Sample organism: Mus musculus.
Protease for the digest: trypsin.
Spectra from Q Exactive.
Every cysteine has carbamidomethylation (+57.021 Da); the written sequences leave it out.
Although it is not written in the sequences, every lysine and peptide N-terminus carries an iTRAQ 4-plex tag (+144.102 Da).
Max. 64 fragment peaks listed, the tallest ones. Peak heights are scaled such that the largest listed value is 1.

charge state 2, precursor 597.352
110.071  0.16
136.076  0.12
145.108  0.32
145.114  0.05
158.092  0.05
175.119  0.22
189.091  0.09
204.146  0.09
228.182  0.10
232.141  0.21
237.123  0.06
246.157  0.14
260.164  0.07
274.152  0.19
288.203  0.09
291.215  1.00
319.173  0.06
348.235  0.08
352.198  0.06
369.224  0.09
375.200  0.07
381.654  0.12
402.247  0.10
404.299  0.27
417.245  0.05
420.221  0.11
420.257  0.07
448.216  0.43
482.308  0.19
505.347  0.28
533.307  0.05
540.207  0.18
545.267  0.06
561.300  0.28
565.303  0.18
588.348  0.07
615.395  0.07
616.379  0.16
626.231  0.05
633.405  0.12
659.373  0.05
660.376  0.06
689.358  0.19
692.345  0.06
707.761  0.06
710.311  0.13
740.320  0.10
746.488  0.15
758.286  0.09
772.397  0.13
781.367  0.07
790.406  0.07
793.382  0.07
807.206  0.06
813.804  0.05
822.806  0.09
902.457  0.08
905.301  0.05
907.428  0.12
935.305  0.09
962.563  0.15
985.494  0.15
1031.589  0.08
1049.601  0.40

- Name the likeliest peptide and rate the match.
  1) SSELQTIK | 99%

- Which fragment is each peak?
  145.108 whole tag
204.146 a1
232.141 b1
291.215 y1
319.173 b2
404.299 y2
420.221 a3
448.216 b3
505.347 y3
533.307 a4
561.300 b4
588.348 precursor-H2O 2+
615.395 y4-H2O
616.379 y4-NH3
633.405 y4
689.358 b5
746.488 y5
772.397 b6-H2O
790.406 b6
962.563 y7